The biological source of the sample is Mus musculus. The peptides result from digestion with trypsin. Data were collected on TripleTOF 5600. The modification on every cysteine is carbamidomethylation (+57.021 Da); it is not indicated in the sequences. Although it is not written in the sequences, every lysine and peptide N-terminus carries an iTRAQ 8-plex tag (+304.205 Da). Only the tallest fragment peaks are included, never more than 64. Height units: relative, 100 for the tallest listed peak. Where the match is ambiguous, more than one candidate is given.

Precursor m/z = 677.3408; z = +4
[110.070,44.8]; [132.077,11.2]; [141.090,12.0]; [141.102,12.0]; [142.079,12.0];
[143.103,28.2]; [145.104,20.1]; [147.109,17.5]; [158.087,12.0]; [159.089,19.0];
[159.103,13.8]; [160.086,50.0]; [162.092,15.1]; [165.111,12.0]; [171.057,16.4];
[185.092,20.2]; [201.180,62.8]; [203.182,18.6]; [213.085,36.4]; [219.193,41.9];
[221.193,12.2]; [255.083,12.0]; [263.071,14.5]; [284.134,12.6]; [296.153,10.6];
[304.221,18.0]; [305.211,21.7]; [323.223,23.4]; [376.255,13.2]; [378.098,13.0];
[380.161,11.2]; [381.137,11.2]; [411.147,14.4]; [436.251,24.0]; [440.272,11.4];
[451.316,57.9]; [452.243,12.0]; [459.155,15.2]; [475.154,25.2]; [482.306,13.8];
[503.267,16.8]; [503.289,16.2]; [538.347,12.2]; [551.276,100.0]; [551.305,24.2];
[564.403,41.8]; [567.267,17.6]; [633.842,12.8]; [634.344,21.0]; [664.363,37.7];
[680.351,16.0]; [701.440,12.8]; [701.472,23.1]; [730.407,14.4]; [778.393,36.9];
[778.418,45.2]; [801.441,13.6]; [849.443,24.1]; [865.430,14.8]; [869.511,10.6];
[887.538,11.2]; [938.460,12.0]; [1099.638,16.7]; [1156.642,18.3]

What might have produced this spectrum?
MDINAPDM(ox)DVQGPDWHLK
Conf.: 99%

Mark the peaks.
immonium H at 110.070, intact tag at 305.211, int. DM(ox)D at 378.098, b1 at 436.251, y1 at 451.316, b2 at 551.276, y2 at 564.403, y8-H2O++ at 633.842, y8-NH3++ at 634.344, b3 at 664.363, y3 at 701.472, b4 at 778.418, b5 at 849.443, y4 at 887.538, y6 at 1099.638, y7 at 1156.642

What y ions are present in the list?
y1, y2, y3, y4, y6 and y7.

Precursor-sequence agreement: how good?
The theoretical value, m/z 677.3423, yields a relative error of -2.3 ppm.

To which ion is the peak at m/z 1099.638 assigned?
The peak at m/z 1099.638 is the ion y6, which here means the last 6 residues (PDWHLK), charge 1+.